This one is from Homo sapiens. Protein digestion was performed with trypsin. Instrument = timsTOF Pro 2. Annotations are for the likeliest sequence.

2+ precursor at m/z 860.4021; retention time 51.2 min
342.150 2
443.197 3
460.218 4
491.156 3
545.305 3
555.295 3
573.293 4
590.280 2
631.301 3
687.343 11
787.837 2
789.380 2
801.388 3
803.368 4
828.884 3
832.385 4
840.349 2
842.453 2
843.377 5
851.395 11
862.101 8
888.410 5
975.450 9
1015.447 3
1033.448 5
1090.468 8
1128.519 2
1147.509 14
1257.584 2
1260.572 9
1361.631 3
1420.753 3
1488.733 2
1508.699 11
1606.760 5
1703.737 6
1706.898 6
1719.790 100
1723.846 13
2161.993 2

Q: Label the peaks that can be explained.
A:
1719.790: prec
1147.509: y11
1508.699: y14
687.343: y6
851.395: prec-18^2
975.450: y9
1260.572: y12
1090.468: y10
888.410: y8
1033.448: b10
803.368: y15^2
573.293: b5
460.218: b4
832.385: b8
443.197: b4-17
545.305: a5
555.295: b5-18
1015.447: b10-18
1361.631: y13
801.388: y7
590.280: y5
342.150: b3-17

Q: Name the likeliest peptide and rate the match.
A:
1. NPFTLGDSSNPGQTER (0.99)